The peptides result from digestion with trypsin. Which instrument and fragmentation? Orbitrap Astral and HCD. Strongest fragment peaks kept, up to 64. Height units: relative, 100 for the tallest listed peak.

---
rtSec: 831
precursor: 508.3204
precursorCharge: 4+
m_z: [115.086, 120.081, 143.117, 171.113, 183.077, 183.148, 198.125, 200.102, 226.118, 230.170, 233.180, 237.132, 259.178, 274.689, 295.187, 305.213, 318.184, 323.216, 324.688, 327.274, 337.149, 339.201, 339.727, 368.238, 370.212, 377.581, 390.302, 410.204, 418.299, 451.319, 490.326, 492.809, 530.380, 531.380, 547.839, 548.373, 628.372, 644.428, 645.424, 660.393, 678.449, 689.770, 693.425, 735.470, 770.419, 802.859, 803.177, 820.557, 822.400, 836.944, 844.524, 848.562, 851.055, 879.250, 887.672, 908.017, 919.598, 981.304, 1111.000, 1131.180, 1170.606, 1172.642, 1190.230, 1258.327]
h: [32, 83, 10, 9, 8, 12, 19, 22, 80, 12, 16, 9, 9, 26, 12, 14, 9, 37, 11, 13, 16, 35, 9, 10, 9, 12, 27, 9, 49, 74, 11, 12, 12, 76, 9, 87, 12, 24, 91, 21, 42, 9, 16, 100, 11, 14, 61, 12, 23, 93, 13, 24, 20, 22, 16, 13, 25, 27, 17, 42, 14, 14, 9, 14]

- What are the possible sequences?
  (tmtpro)-LLFGIAQPQLPPK(tmtpro) (0.99)

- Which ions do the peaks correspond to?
  735.47	b(4)
645.42	y(3)
548.37	y(2)
120.08	F immonium
226.12	int(QP)
531.38	b(2)
451.32	y(1)
418.30	b(1)
678.45	b(3)
323.22	y(3)(2+)
339.20	int(PQL)
390.30	a(1)
274.69	y(2)(2+)
919.60	b(6)
848.56	b(5)
200.10	int(AQ)
198.13	int(QP-CO)
305.21	intact tag
820.56	a(5)
143.12	int(GI-CO)
171.11	int(GI)